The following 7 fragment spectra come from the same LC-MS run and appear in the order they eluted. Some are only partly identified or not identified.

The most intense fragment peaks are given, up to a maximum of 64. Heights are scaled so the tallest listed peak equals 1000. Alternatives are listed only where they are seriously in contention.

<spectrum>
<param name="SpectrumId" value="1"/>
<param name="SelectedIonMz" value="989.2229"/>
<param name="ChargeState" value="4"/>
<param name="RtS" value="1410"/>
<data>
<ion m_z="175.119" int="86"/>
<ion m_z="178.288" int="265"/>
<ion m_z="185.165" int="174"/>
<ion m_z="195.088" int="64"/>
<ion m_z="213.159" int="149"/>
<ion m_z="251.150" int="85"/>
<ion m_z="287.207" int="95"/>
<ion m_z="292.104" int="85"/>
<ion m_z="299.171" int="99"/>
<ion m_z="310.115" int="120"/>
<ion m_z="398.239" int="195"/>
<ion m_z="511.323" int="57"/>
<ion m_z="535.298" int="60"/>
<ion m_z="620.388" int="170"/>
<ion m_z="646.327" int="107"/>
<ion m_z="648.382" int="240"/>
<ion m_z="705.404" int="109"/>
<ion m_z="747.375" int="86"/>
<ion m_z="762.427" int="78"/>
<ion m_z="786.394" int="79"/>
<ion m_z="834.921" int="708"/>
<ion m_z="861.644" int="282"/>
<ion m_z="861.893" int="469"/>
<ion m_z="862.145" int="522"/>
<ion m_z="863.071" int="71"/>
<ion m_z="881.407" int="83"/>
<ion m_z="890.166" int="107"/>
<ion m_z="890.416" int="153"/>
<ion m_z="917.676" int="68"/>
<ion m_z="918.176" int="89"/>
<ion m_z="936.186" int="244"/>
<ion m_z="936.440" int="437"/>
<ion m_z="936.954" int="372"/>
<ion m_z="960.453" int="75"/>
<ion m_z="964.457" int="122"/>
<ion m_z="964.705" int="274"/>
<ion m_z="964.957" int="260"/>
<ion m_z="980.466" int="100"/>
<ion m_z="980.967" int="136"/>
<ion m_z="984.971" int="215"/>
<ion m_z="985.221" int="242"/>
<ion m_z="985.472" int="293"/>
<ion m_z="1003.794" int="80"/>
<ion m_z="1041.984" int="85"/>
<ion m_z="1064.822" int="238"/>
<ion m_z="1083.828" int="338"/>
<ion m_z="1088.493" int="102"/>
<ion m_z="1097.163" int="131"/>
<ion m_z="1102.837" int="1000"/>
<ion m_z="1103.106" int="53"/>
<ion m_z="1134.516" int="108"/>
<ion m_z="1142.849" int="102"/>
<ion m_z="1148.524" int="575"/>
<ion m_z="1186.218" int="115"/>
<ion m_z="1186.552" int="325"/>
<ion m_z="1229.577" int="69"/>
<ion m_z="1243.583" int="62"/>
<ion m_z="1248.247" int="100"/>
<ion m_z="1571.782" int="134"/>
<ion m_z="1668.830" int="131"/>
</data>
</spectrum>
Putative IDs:
- VLGQLHGGPSSC(cam)SATGTNRSDQYGRVFTSWTGGGAAASR 90%
Formula: C165H257N55O57S
Calculated monoisotopic mass: 3952.8623 Da
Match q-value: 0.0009
Labelled peaks: 175.119 y1 | 185.165 a2 | 213.159 b2 | 299.171 LGQ internal | 398.239 b4 | 511.323 b5 | 620.388 a6 | 646.327 y8 | 648.382 b6 | 705.404 b7 | 747.375 y9 | 762.427 b8 | 863.071 b25³⁺ | 936.186 y37⁴⁺ | 936.440 y37⁴⁺+i | 964.457 y38⁴⁺ | 964.705 y38⁴⁺+i | 964.957 y38⁴⁺+2i | 984.971 precursor-NH3⁴⁺ | 985.221 precursor-NH3⁴⁺+i | 985.472 precursor-NH3⁴⁺+2i | 1041.984 b21²⁺ | 1064.822 y31³⁺ | 1083.828 y32³⁺ | 1102.837 y33³⁺ | 1148.524 y34³⁺ | 1186.218 y35³⁺ | 1186.552 y35³⁺+i

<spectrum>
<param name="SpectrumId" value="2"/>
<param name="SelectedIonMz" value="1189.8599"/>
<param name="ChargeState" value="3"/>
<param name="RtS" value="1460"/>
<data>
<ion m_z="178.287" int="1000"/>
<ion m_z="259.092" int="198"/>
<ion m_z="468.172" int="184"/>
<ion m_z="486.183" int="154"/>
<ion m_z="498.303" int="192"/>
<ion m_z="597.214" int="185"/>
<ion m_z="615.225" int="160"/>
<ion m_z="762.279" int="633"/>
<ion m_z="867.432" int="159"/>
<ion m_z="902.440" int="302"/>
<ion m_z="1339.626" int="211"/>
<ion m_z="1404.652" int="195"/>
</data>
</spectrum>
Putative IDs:
- LIRDGEAM(ox)PIENHLQLNDETEENQPDSGEEE 60%
Labelled peaks: 259.092 y2-H2O | 486.183 PDSGE internal | 498.303 b4 | 615.225 PDSGEE internal | 762.279 y7 | 867.432 b15²⁺ | 902.440 b8 | 1339.626 b23²⁺

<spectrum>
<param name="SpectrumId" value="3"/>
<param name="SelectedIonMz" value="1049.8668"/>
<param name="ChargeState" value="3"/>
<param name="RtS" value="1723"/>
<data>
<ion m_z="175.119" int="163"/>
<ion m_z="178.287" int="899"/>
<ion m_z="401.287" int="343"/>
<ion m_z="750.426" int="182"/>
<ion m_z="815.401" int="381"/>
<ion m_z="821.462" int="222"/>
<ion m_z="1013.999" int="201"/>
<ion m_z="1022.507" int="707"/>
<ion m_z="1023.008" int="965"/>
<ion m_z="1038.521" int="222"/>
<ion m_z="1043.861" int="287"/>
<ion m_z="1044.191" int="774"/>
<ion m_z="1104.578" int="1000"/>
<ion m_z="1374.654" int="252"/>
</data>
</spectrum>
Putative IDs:
- QLNVFEGERVERGDVISDGPEAPHDILR 60%
Labelled peaks: 175.119 y1 | 401.287 y3 | 750.426 y6 | 815.401 b14²⁺ | 821.462 y7 | 1013.999 b18-NH3²⁺ | 1022.507 b18²⁺ | 1023.008 b18²⁺+i | 1043.861 precursor-H2O³⁺ | 1044.191 precursor-NH3³⁺ | 1104.578 y10

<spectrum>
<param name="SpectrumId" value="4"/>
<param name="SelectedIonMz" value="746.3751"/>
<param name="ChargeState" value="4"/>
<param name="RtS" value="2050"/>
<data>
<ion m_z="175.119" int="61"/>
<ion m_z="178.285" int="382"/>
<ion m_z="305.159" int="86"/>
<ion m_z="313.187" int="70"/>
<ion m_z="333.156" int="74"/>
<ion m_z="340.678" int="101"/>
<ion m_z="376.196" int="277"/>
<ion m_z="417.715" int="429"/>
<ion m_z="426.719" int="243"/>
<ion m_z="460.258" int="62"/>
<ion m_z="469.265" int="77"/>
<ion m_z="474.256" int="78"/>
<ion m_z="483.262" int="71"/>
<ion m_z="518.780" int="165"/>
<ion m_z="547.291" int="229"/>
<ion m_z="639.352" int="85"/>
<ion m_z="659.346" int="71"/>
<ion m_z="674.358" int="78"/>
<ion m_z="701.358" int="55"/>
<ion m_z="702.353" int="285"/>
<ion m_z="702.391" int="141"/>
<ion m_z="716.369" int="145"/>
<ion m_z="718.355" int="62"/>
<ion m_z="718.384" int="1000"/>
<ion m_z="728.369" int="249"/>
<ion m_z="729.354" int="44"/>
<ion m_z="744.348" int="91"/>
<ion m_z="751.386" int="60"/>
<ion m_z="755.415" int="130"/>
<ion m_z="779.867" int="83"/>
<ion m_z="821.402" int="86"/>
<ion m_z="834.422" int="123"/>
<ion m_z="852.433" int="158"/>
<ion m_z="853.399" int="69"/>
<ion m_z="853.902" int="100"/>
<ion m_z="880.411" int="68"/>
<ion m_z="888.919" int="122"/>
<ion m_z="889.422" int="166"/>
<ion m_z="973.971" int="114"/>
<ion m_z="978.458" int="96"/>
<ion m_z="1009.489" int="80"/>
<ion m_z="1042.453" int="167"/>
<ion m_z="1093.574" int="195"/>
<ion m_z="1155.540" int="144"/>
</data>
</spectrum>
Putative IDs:
- ERVHSAATIAGIAFANAFLGVC(cam)HSM(ox)AHK 90%
Formula: C130H204N40O37S2
Calculated monoisotopic mass: 2981.4753 Da
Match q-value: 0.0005
Labelled peaks: 305.159 b5²⁺ | 313.187 AGIA internal | 333.156 FAN internal | 340.678 b6²⁺ | 376.196 b7²⁺ | 417.715 b8-H2O²⁺ | 426.719 b8²⁺ | 474.256 b9-H2O²⁺ | 483.262 b9²⁺ | 518.780 b10²⁺ | 547.291 b11²⁺ | 639.352 b13²⁺ | 744.348 y13²⁺ | 751.386 b7 | 779.867 y14²⁺ | 821.402 y15-CH4SO²⁺ | 834.422 b8-H2O | 852.433 b8 | 853.399 y15²⁺ | 853.902 y15²⁺+i | 880.411 y16-NH3²⁺ | 888.919 y16²⁺ | 889.422 y16²⁺+i | 973.971 y18²⁺ | 978.458 y9-CH4SO | 1009.489 y19²⁺ | 1042.453 y9 | 1093.574 b11 | 1155.540 y10

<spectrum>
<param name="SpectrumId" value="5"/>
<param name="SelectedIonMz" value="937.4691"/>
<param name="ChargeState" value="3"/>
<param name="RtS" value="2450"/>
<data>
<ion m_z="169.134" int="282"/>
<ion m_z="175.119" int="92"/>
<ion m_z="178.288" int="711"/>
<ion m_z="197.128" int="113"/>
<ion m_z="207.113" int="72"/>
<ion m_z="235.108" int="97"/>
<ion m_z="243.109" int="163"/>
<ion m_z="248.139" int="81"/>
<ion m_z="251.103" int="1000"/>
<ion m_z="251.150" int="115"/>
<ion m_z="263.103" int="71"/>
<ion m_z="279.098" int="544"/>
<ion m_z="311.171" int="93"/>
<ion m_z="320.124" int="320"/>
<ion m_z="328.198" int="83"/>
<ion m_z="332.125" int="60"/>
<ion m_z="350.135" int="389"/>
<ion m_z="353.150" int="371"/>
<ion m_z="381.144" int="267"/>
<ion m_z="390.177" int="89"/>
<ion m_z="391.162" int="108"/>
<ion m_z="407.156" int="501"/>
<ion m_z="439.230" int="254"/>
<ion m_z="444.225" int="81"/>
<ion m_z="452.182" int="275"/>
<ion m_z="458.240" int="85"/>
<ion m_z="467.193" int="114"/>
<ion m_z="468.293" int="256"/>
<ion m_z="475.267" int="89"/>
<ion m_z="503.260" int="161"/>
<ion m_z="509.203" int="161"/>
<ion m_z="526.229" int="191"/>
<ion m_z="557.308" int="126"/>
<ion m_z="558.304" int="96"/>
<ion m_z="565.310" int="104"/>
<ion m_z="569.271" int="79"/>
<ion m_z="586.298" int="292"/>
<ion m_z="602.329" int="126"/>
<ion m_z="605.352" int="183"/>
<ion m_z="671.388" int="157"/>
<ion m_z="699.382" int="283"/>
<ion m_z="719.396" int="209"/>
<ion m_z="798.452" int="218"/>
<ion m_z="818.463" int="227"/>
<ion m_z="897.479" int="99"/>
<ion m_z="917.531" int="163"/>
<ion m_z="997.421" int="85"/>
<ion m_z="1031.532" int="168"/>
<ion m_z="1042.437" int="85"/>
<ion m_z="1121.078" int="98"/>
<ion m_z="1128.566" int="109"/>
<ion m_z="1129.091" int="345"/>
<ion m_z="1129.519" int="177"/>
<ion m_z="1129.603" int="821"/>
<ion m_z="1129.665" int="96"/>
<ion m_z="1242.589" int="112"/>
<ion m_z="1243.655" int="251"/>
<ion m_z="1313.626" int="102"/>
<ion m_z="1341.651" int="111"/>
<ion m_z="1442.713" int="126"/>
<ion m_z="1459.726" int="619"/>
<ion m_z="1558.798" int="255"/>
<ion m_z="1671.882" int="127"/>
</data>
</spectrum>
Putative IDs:
- DYAGFPVGGQFLVSENPDVVNHHLAK 99%
Formula: C128H188N34O38
Calculated monoisotopic mass: 2809.3824 Da
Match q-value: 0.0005
Labelled peaks: 169.134 PV-CO internal | 197.128 PV internal | 207.113 YA-CO internal | 235.108 YA internal | 243.109 GGQ internal | 251.103 a2 | 251.150 HL internal | 279.098 b2 | 311.171 PVGG internal | 332.125 b3-H2O | 350.135 b3 | 390.177 GGQF internal | 407.156 b4 | 439.230 PVGGQ internal | 468.293 y4 | 565.310 y10²⁺ | 586.298 PVGGQF internal | 605.352 y5 | 719.396 y6 | 818.463 y7 | 917.531 y8 | 1129.091 y21²⁺ | 1129.603 y10 | 1243.655 y11 | 1442.713 y13-NH3 | 1459.726 y13 | 1558.798 y14 | 1671.882 y15

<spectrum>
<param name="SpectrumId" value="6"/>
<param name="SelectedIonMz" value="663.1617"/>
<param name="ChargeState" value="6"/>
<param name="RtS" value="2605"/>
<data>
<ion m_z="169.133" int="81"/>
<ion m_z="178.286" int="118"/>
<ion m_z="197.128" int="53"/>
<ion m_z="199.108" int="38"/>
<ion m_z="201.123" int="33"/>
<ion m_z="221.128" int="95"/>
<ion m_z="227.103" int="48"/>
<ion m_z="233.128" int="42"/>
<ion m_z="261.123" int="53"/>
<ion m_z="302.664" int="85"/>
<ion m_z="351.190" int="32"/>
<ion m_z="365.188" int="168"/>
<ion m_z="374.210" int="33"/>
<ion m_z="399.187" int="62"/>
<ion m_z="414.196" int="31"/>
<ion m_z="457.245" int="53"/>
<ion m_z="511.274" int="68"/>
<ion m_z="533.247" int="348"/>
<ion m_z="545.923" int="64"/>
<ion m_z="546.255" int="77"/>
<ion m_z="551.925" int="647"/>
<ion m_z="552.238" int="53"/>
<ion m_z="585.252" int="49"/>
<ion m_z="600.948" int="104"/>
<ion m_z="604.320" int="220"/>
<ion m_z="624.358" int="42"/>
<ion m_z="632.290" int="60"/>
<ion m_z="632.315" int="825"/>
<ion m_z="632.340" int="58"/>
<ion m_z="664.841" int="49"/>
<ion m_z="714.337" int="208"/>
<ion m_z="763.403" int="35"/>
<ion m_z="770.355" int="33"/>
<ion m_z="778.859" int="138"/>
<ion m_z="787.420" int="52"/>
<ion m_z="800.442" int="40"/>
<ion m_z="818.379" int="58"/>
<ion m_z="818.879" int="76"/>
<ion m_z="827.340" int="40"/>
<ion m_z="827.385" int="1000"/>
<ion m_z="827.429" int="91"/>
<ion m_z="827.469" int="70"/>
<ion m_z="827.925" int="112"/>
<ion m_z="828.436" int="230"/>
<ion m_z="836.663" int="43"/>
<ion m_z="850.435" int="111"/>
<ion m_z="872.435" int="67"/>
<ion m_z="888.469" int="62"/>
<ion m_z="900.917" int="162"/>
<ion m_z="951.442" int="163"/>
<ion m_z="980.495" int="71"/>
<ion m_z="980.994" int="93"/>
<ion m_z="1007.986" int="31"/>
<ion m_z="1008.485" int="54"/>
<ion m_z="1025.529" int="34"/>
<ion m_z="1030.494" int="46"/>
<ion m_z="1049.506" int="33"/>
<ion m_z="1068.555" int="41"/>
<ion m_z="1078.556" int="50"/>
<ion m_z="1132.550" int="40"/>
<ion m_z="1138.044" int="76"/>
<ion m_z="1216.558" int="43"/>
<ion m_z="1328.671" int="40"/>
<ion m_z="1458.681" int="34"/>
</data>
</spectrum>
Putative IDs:
- DRFNVPVSDADIEKLPYITFPEGSEEHTYLHAQR 99%
Formula: C178H265N47O57
Calculated monoisotopic mass: 3972.9282 Da
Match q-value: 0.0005
Labelled peaks: 169.133 VP-CO internal | 197.128 VP internal | 199.108 PE-CO internal | 227.103 PE internal | 233.128 PY-CO internal | 261.123 PY internal | 365.188 b6²⁺ | 374.210 y3 | 399.187 PVSD internal | 511.274 y4 | 533.247 b4 | 551.925 y14³⁺ | 585.252 PVSDAD internal | 600.948 y15³⁺ | 604.320 a5 | 624.358 y5 | 632.315 b5 | 714.337 y12²⁺ | 778.859 y13²⁺ | 787.420 y6 | 800.442 a7 | 818.379 y14-H2O²⁺ | 818.879 y14-H2O²⁺+i | 827.385 y14²⁺ | 828.436 b7 | 850.435 b15²⁺ | 888.469 y7 | 900.917 y15²⁺ | 951.442 y16²⁺ | 980.495 b17²⁺ | 980.994 b17²⁺+i | 1007.986 y17²⁺ | 1008.485 y17²⁺+i | 1025.529 y8 | 1030.494 b9 | 1049.506 y27³⁺ | 1078.556 b19-H2O²⁺ | 1138.044 y19²⁺ | 1216.558 b11 | 1458.681 b13

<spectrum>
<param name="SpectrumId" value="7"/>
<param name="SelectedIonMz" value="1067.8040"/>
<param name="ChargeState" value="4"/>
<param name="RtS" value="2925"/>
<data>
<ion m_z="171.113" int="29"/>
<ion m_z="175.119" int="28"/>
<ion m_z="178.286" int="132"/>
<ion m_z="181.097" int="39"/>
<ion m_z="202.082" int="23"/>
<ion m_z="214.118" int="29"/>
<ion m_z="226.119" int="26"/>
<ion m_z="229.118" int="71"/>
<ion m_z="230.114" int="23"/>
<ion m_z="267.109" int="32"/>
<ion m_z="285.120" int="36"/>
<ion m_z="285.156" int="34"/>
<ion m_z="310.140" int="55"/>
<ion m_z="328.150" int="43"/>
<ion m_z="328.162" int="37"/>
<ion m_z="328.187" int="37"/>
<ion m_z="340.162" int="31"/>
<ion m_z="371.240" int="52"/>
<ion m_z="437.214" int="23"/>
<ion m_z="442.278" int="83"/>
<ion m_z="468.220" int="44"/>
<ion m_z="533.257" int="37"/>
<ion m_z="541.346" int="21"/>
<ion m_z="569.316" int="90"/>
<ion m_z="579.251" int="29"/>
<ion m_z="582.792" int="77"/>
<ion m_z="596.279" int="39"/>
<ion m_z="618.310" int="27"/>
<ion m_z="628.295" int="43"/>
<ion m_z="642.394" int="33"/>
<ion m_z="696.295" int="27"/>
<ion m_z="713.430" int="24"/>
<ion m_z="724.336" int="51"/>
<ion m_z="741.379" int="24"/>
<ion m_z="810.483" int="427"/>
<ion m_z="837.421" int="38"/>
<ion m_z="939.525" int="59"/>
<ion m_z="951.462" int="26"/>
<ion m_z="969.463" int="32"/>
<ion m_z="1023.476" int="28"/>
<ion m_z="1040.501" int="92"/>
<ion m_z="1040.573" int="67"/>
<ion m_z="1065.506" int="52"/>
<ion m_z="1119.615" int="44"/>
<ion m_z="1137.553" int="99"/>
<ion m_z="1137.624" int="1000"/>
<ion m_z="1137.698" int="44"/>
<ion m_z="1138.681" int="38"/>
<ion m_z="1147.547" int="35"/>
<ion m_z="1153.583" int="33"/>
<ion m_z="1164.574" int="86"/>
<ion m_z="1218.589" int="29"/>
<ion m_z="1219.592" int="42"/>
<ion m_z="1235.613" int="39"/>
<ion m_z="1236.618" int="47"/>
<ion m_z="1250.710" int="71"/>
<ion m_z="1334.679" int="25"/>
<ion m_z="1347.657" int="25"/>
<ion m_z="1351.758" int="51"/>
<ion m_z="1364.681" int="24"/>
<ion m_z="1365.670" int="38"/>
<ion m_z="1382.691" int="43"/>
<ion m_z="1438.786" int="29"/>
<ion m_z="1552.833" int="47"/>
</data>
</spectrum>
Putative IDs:
- VEVQGDLNNALTQPQNQQQLNNVAVNSTLPTEPATVAPVR 99%
Formula: C181H299N55O64
Calculated monoisotopic mass: 4267.1833 Da
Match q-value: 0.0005
Labelled peaks: 171.113 VA internal | 175.119 y1 | 202.082 NS internal | 214.118 NV internal | 226.119 QP internal | 229.118 b2 | 230.114 TQ internal | 285.156 VQG internal | 310.140 PTE-H2O internal | 328.150 PTE internal | 328.162 NNV internal | 328.187 b3 | 340.162 PQN internal | 371.240 y3 | 442.278 y4 | 468.220 QPQN internal | 541.346 y5 | 569.316 y11²⁺ | 596.279 PQNQQ internal | 628.295 b6 | 642.394 y6 | 713.430 y7 | 724.336 PQNQQQ internal | 741.379 b7 | 810.483 y8 | 939.525 y9 | 969.463 b9 | 1023.476 b10-NH3 | 1040.501 b10 | 1040.573 y10 | 1119.615 y11-H2O | 1137.624 y11 | 1153.583 b11 | 1236.618 b12-H2O | 1250.710 y12 | 1351.758 y13 | 1364.681 b13-H2O | 1365.670 b13-NH3 | 1382.691 b13 | 1438.786 y14 | 1552.833 y15

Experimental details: Sample source (organism): Escherichia coli. Experimental condition: run type: fraction series; strain: K12; material: affinity pull-down eluate from cell lysate; genotype: SPA-tagged yacL; treatment: anti-FLAG pull-down, bait YacL; extract: sulfo-SDA crosslinked tryptic peptides, peptide size exclusion fraction; fraction: SEC fraction 06. Peptides were generated by digestion with trypsin. Which instrument? Orbitrap Fusion Lumos.